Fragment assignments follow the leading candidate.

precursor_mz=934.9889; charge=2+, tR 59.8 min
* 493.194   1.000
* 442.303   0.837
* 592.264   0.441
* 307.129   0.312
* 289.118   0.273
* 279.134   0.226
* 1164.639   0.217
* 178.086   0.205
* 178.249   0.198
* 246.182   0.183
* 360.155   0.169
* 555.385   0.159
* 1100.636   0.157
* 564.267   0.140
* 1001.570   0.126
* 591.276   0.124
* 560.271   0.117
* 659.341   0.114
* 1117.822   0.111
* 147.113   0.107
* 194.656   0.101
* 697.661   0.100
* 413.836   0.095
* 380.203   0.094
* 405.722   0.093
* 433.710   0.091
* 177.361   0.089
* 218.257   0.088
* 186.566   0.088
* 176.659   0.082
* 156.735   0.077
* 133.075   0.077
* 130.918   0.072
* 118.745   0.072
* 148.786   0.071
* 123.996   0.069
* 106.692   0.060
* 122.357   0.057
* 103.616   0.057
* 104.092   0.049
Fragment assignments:
  147.113 y1
  178.086 a1
  246.182 y2
  279.134 a2
  289.118 b2-H2O
  307.129 b2
  360.155 b3-H2O
  442.303 y4
  493.194 b4
  555.385 y5
  564.267 a5
  592.264 b5
  1001.570 y9
  1100.636 y10-CH4SO
  1164.639 y10
Best candidate: (+42.01)-YTADVIYGM(+15.99)LELPVVK (0.45); alternatively (+42.01)-YTADVIYGM(+15.99)LEIPVVK (0.45)

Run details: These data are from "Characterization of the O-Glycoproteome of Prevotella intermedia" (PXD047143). Sample origin: Prevotella intermedia ATCC 25611 = DSM 20706. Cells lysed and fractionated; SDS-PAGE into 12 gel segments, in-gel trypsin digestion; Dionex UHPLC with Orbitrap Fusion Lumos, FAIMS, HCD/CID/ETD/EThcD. Conditions of this sample: strain: ATCC 25611. Digestion was done with trypsin. Spectra were acquired on Orbitrap Fusion Lumos.